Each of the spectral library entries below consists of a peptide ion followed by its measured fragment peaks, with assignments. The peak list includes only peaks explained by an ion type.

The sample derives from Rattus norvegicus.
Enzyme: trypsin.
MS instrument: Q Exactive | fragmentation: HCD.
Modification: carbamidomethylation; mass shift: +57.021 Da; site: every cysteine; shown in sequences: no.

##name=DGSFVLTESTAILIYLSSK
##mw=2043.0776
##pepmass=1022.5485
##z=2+
| m/z | 相対強度 | 帰属 |
| ----- | ----- | ----- |
| 147.113 | 8 | y1 |
| 173.056 | 8 | b2 |
| 207.113 | 8 | internal SF-CO |
| 219.149 | 17 | internal FV-CO |
| 232.093 | 10 | a3 |
| 234.145 | 14 | y2 |
| 235.107 | 12 | internal SF |
| 242.077 | 39 | b3-H2O |
| 247.143 | 14 | internal FV |
| 260.088 | 62 | b3 |
| 274.119 | 16 | internal GSF-H2O |
| 292.129 | 11 | internal GSF |
| 321.176 | 38 | y3 |
| 379.161 | 20 | a4 |
| 389.145 | 85 | b4-H2O |
| 391.197 | 12 | internal GSFV |
| 407.155 | 61 | b4 |
| 434.260 | 29 | y4 |
| 478.229 | 26 | a5 |
| 488.213 | 24 | b5-H2O |
| 506.224 | 56 | b5 |
| 591.317 | 10 | a6 |
| 597.323 | 81 | y5 |
| 619.314 | 15 | b6 |
| 702.347 | 11 | b7-H2O |
| 710.409 | 38 | y6 |
| 720.354 | 9 | b7 |
| 823.491 | 42 | y7 |
| 831.390 | 12 | b8-H2O |
| 936.582 | 29 | y8 |
| 1007.614 | 27 | y9 |
| 1108.668 | 23 | y10 |
| 1195.693 | 65 | y11 |
| 1306.721 | 7 | y12-H2O |
| 1324.735 | 48 | y12 |
| 1425.780 | 100 | y13 |
| 1520.851 | 11 | y14-H2O |
| 1538.867 | 91 | y14 |
END
Assignment confidence: near certain, 99%

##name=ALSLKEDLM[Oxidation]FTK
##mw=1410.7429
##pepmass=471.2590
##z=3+
| m/z | 相対強度 | 帰属 |
| ----- | ----- | ----- |
| 147.113 | 62 | y1 |
| 157.134 | 100 | a2 |
| 185.128 | 31 | b2 |
| 248.161 | 13 | y2 |
| 254.151 | 9 | b3-H2O |
| 395.227 | 14 | y3 |
| 514.253 | 10 | y8++ |
| 770.379 | 17 | y6 |
| 835.415 | 20 | y7-CH4SO |
| 899.418 | 29 | y7 |
| 963.512 | 13 | y8-CH4SO |
| 1027.510 | 12 | y8 |
END
Assignment confidence: very likely, 90%